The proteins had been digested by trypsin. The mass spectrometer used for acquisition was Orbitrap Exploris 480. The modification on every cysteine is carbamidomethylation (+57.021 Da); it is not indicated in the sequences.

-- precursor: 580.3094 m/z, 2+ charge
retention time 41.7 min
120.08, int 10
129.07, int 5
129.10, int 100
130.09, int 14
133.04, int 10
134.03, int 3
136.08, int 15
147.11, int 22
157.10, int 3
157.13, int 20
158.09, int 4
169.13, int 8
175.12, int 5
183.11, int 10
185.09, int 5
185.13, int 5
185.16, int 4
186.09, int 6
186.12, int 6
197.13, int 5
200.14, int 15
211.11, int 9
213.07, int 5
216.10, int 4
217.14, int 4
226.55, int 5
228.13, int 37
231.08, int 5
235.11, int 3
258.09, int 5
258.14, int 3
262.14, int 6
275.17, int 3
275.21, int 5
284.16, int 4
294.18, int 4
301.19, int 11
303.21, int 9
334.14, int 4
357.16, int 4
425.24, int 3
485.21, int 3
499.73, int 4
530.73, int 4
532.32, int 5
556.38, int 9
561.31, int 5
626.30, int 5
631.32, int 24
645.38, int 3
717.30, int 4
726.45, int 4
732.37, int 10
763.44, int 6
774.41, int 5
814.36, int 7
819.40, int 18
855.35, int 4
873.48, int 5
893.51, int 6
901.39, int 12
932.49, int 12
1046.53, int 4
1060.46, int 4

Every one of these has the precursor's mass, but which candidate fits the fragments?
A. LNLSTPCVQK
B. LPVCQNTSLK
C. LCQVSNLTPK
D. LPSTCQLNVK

Candidate A: LNLSTPCVQK. Tally of matched b and y ions: 8 for A, 2 for B, 2 for C and 3 for D.

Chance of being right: 99%
Assigned peaks:
y1-H2O: 129.10
y1-NH3: 130.09
imm. C(cam): 133.04
y1: 147.11
a2: 200.14
b2-NH3: 211.11
b2: 228.13
y2-NH3: 258.14
y2: 275.17
internal PCV: 357.16
y5: 631.32
y6: 732.37
y7: 819.40
y8: 932.49
y9: 1046.53